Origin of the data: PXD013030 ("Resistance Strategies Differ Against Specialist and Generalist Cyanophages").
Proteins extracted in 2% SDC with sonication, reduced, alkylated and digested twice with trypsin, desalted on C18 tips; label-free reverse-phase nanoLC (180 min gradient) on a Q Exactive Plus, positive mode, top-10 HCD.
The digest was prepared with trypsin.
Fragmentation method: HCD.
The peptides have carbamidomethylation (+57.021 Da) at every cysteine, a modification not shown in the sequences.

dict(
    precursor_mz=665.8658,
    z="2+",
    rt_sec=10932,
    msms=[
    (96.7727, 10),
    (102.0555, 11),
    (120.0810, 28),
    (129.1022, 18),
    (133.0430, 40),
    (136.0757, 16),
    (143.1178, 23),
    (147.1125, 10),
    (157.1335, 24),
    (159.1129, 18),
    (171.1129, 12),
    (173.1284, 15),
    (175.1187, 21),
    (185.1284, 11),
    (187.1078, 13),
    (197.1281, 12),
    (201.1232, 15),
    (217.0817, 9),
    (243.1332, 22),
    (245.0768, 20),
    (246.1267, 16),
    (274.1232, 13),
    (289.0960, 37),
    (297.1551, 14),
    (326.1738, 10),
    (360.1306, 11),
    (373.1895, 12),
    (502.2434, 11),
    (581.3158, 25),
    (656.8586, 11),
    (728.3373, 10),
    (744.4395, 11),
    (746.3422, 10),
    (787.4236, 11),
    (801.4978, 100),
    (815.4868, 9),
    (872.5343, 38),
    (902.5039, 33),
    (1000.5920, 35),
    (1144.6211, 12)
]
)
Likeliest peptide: GLCGAAPFLAVVR
Conf.: high
Modified residues: only the fixed ones
Share of listed intensity explained: 48%
Bond coverage: 5 of 12
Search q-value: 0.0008
Measured neutral mass: 1329.717 Da
Residues the ladder does not order: G1-L2, G4-A5, P7-V12
Assignments:
801.4978 → y7+
133.0430 → imm. C(cam)
872.5343 → y8+
289.0960 → int CGA
1000.5920 → y10+
120.0810 → imm. F
143.1178 → a2+
175.1187 → y1+
297.1551 → int GAAP
171.1129 → b2+
656.8586 → p-H2O++
360.1306 → int CGAA